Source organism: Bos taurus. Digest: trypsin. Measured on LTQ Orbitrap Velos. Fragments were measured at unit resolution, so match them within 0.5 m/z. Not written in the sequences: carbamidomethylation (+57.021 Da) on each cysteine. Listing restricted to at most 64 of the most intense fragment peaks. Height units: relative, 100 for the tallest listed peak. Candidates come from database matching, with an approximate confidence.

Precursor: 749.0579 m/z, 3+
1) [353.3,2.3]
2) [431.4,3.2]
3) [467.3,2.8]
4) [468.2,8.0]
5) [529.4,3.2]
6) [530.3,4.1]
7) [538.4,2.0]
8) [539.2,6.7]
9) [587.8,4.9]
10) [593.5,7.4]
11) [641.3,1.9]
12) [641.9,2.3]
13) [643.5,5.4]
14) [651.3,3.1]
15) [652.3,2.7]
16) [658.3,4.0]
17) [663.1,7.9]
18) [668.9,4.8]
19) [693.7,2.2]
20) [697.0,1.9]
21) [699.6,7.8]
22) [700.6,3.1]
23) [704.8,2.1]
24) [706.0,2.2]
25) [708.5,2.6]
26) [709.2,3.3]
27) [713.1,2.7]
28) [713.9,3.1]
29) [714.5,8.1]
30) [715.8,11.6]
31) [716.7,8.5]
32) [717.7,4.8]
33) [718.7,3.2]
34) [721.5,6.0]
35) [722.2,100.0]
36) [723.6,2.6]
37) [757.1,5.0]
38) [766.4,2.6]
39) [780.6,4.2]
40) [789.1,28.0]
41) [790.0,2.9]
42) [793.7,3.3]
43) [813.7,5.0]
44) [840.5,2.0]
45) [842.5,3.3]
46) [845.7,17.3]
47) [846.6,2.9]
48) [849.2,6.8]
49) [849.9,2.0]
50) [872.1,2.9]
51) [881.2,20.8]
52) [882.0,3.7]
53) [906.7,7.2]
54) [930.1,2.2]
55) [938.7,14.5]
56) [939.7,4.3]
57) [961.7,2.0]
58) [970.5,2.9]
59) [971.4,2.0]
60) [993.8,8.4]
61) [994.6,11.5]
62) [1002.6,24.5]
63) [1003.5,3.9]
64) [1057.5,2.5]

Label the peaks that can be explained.
431.4 (y_3) | 530.3 (y_4) | 643.5 (y_5) | 714.5 (y_6) | 842.5 (y_7) | 970.5 (y_8) | 1057.5 (y_9) | 529.4 (y_9 2+) | 593.5 (y_10 2+) | 789.1 (y_13 2+) | 845.7 (y_14 2+) | 881.2 (y_15 2+) | 938.7 (y_16 2+) | 1002.6 (y_17 2+) | 722.2 (y_12-H2O 2+) | 993.8 (y_17-H2O 2+) | 467.3 (b_4-H2O) | 468.2 (b_4-NH3) | 971.4 (y_8 M+1)

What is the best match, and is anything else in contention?
1. QIQDAIDM[+15.9949]EKSQQALVQKR (prob. 99%)

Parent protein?
ATP synthase peripheral stalk subunit b, mitochondrial (ATP5PB, P13619), residues 145 to 163; number of other genes with the same peptide: 1.

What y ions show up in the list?
y3, y4, y5, y6, y7, y8, y9, y10, y13, y14, y15, y16 and y17.

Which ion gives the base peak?
That peak, m/z 722.2, is y_12-H2O 2+: the last 12 residues (MEKSQQALVQKR), charge 2+ after loss of water.

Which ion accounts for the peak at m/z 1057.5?
At m/z 1057.5: y_9, corresponding to the last 9 residues (SQQALVQKR), charge 1+.